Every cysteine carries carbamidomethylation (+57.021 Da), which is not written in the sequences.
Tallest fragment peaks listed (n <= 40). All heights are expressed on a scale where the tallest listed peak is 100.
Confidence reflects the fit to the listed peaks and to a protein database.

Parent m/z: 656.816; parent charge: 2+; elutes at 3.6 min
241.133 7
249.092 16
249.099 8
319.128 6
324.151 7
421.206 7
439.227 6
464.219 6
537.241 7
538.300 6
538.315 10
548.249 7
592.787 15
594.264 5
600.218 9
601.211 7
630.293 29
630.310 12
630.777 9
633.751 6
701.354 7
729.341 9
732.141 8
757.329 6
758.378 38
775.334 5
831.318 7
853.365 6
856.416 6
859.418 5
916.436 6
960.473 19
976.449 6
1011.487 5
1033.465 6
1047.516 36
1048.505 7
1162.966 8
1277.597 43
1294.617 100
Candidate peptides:
- QHSTTGYVYTR, probability 99%
Modifications: none; Formula: C57H85N17O19; Matched intensity: 33%; Cleavages seen: 8 of 10; Source protein: Adenylate kinase 9 (Ak9, G3UYQ4); Protein positions: 164-174; Observed mass: 1311.617 Da; Order not fixed by the main ion series: Y9-R11
Marked peaks: 249.10 b2-NH3; 421.21 y7-H2O²⁺; 439.23 y3; 537.24 b5-H2O; 538.30 y4; 592.79 y10²⁺; 594.26 b6-H2O; 701.35 y5; 757.33 b7-H2O; 758.38 y6; 775.33 b7; 859.42 y7; 960.47 y8; 1047.52 y9

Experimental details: Origin (species): Mus musculus. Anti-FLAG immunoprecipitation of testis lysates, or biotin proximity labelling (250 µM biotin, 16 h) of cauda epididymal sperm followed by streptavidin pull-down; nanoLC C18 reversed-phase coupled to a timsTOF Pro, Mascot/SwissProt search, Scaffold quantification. Conditions of this sample: method: nanoLC-MS/MS, timsTOF Pro. Proteins were subjected to digestion with trypsin.